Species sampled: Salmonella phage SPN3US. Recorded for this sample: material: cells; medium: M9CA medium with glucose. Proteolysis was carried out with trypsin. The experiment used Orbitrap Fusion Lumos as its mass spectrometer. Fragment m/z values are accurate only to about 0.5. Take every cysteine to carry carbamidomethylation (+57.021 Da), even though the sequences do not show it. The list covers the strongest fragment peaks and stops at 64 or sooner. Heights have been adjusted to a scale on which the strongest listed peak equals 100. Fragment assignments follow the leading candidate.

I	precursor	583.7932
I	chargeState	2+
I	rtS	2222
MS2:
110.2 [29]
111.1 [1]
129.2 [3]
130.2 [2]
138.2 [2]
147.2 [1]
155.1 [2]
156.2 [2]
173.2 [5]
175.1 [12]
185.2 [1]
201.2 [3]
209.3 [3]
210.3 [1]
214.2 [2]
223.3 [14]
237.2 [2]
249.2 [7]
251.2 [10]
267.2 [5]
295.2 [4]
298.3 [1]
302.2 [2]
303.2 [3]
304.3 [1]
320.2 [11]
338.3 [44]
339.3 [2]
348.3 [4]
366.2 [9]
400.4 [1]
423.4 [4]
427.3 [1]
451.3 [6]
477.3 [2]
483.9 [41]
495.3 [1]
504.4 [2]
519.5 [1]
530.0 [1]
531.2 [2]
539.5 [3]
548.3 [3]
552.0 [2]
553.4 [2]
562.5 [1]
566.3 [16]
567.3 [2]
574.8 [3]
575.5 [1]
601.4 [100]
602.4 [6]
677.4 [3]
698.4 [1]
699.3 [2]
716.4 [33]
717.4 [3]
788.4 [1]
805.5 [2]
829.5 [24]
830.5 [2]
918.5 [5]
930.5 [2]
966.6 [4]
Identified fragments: 175.1 y1 +R; 504.4 y4 +SLE; 601.4 y5 +P; 716.4 y6 +D; 829.5 y7 +I; 966.6 y8 +H; 483.9 y8++; 201.2 b2 +AE; 338.3 b3 +H; 451.3 b4 +I; 566.3 b5 +D; 320.2 b3-H2O; 173.2 a2; 423.4 a4; 574.8 prec-H2O++; 110.2 Imm-H; 567.3 b5 iso1; 602.4 y5 iso1; 717.4 y6 iso1; 830.5 y7 iso1
Sequences that fit:
* AEHIDPSLER (firm)
PTMs: none | Molecular formula: C49H79N15O18 | Calculated mass: 1165.5728 Da | Error: -0.8 ppm | Intensity explained: 74% | Cleavages seen: 6 of 9 | Protein: Uncharacterized protein (SPN3US_0246, G5DEY9) | Location: 2-11 | Protein's organism: Salmonella phage | Measured neutral mass: 1165.572 Da | Stretches of unproven order: A1-E2, S7-E9